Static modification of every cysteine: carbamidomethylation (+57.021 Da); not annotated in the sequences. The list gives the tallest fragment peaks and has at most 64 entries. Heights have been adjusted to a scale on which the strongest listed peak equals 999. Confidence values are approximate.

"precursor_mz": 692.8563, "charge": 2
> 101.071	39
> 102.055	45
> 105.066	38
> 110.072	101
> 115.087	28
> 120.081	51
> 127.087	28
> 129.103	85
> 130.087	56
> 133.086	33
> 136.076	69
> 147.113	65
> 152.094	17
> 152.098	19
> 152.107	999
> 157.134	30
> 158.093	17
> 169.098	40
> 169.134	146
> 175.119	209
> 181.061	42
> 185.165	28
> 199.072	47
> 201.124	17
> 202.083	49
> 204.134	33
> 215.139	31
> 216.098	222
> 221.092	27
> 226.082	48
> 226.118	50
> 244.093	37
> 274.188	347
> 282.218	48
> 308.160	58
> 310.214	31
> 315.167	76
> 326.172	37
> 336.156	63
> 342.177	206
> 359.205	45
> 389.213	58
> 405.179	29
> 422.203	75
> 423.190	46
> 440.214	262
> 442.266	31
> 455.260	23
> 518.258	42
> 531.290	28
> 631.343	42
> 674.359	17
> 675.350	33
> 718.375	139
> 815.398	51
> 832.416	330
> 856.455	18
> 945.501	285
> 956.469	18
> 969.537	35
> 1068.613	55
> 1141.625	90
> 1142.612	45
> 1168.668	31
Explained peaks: 175.119 y1, 274.188 y2, 389.213 y3, 518.258 y4, 631.343 y5, 718.375 y6, 832.416 y7, 945.501 y8, 1141.625 y9, 244.093 b2, 440.214 b3, 158.093 y1-NH3, 815.398 y7-NH3, 226.082 b2-H2O, 422.203 b3-H2O, 423.190 b3-NH3, 216.098 a2, 201.124 int. SL, 202.083 int. NS, 282.218 int. K[+68.0262]L-CO, 308.160 int. EK[+68.0262]-H2O, 310.214 int. K[+68.0262]L, 315.167 int. LNS, 326.172 int. EK[+68.0262], 102.055 E immonium
Proposed peptide: NEK[+68.0262]LNSLEDVR [near certain]
Precursor mass error: -1.0 ppm
Bonds covered: 9 of 10
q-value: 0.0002
Protein's organism: Escherichia coli
Observed mass: 1383.698 Da
Order taken from the database: N1-E2

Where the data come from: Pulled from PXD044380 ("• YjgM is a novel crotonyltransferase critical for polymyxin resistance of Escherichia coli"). The biological material was derived from Escherichia coli. Experimental condition: material: whole-cell protein; genotype: wild type; extract: crotonyl-lysine peptide enrichment. Proteolysis was carried out with trypsin. Spectra were acquired by HCD fragmentation; the instrument was Q Exactive.